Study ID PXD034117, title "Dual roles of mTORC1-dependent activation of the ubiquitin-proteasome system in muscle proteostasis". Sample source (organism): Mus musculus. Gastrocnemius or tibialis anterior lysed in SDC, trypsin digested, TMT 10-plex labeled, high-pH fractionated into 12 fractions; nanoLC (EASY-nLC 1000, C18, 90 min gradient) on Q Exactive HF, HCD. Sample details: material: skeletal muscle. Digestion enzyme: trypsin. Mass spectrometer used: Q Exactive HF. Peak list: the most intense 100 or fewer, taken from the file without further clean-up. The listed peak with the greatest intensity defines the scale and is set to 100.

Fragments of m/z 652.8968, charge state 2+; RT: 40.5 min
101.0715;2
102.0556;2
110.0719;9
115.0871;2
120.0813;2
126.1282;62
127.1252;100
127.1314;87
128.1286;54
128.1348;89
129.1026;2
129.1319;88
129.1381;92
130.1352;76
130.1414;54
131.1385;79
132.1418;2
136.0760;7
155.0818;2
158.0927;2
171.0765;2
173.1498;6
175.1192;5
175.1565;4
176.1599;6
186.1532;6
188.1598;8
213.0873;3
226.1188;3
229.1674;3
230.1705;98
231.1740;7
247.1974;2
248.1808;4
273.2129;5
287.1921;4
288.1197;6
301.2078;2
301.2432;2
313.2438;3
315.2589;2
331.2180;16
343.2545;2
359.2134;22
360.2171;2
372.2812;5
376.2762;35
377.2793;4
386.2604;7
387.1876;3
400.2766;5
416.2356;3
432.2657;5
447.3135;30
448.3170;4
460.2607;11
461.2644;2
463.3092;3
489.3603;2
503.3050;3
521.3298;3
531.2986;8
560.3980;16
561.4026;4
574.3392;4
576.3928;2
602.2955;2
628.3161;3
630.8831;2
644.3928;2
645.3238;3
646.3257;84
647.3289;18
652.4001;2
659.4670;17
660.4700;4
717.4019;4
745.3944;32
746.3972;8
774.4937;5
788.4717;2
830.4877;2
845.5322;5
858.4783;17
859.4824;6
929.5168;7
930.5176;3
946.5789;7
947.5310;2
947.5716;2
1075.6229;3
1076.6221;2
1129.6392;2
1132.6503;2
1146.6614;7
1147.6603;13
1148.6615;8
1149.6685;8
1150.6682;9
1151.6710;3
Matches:
1) (+229.16)-ETADVIAK(+229.16) - 99%
PTMs: a TMT 6/10/11-plex tag on the N-terminus and a TMT 6/10/11-plex tag on K8; Precursor error: +2.9 ppm; Matched intensity: 86%; Protein: Trafficking protein particle complex subunit 3 (Trappc3, O55013); Species: Mus musculus; Precursor neutral mass: 1303.779 Da
Explained peaks: 127.1252 reporter; 230.1705 intact tag; 129.1381 reporter; 128.1348 reporter; 129.1319 reporter; 127.1314 reporter; 646.3257 b4; 131.1385 reporter; 130.1352 reporter; 126.1282 reporter; 128.1286 reporter; 130.1414 reporter; 376.2762 y1; 745.3944 b5; 447.3135 y2; 359.2134 b1; 647.3289 b4 iso1; 858.4783 b6; 659.4670 y4; 331.2180 a1; 560.3980 y3; 460.2607 b2; 746.3972 b5 iso1; 531.2986 b3; 929.5168 b7; 946.5789 y7; 231.1740 intact tag iso1; 288.1197 internal-TAD; 859.4824 b6 iso1; 774.4937 y5; 432.2657 a2; 845.5322 y6; 448.3170 y2 iso1; 717.4019 a5; 377.2793 y1 iso1; 660.4700 y4 iso1; 561.4026 y3 iso1; 387.1876 internal-TADV; 503.3050 a3; 930.5176 b7 iso1; 628.3161 b4-H2O; 132.1418 reporter iso1; 830.4877 a6; 102.0556 imm E; 360.2171 b1 iso1; 461.2644 b2 iso1